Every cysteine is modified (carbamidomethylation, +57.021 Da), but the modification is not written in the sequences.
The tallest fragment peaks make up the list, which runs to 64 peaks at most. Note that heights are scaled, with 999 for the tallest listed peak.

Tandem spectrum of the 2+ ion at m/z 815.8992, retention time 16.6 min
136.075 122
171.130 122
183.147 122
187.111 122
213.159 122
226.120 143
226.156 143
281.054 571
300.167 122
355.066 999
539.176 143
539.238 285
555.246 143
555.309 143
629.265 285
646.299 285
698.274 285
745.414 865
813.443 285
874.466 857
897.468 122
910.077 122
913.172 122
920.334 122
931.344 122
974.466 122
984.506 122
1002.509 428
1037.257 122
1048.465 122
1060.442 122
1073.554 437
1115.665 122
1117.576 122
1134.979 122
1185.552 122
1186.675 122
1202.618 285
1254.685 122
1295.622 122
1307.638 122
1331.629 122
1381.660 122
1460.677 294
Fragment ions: 745.414 is y7 | 874.466 is y8 +E | 1002.509 is y9 +Q | 1073.554 is y10 +A | 1202.618 is y11 +E | 1331.629 is y12 +E | 1460.677 is y13 +E | 629.265 is b6 | 984.506 is y9-H2O | 1185.552 is y11-NH3
Ranked matches:
1. VAEEEAQEGSEALLR, probability 0.99
Modifications: none | Explained intensity: 38% | Bond coverage: 7 of 14 | Neutral mass: 1629.784 Da | Order not fixed by the main ion series: V1-A2, G9-R15

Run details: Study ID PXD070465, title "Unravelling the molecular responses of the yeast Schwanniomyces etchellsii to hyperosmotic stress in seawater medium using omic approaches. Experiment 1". Recorded for this sample: organism: Schwanniomyces etchellsii; strain: CECT 11406; material: yeast cells. The proteins had been digested by trypsin. The data come from TripleTOF 6600+.